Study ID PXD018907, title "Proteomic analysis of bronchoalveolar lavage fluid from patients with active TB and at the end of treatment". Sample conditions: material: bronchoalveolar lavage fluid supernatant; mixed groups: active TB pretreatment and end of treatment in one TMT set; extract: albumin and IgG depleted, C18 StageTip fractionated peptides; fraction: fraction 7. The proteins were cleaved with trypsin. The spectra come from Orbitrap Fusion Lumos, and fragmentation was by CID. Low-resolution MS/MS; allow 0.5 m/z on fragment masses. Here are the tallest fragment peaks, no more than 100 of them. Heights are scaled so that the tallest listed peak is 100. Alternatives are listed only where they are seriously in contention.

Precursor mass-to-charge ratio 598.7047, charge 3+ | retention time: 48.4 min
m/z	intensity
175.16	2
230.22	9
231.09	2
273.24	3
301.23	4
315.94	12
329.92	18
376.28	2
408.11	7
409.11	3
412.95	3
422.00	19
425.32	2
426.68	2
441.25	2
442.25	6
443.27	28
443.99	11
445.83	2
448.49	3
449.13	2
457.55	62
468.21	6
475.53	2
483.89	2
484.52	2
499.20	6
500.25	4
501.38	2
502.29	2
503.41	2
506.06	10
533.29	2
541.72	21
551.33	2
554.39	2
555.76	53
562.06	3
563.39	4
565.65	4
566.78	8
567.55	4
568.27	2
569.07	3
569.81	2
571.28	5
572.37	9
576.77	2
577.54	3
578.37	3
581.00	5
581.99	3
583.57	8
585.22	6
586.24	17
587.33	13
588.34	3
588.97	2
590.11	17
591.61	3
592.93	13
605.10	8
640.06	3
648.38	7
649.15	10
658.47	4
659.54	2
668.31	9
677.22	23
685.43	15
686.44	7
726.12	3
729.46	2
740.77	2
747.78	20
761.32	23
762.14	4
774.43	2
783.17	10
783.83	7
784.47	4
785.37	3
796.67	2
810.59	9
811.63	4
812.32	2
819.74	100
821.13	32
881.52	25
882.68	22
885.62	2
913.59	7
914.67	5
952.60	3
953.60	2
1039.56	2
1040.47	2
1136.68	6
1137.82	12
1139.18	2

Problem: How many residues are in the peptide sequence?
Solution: It contains 14 residues.

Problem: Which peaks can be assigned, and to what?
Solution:
442.25	y4
499.20	y5 +G
586.24	y6 +S
685.43	y7 +V
784.47	y8 +V
881.52	y9 +P
952.60	y10 +A
1136.68	y12 +PS
747.78	y13²⁺ +K[TMT6plex]
301.23	b1 +[TMT6plex]-A
658.47	b2 +K[TMT6plex]
329.92	b2²⁺
422.00	b4²⁺ +PS
913.59	b5 +A
457.55	b5²⁺
506.06	b6²⁺ +P
555.76	b7²⁺ +V
605.10	b8²⁺ +V
648.38	b9²⁺ +S
677.22	b10²⁺ +G
761.32	b12²⁺ +PA
810.59	b13²⁺ +V
273.24	a1
592.93	parent-H2O³⁺
659.54	b2 iso1
686.44	y7 iso1
785.37	y8 iso1
953.60	y10 iso1

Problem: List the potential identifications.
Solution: {"[TMT6plex]-AK[TMT6plex]PSAPVVSGPAVR": 0.99}

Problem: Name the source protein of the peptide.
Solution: Signal-regulatory protein beta-1 (SIRPB1, O00241), residues 145 to 158.

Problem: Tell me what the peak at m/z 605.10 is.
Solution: The signal at m/z 605.10 corresponds to b8²⁺, namely the first 8 residues (AKPSAPVV), charge 2+.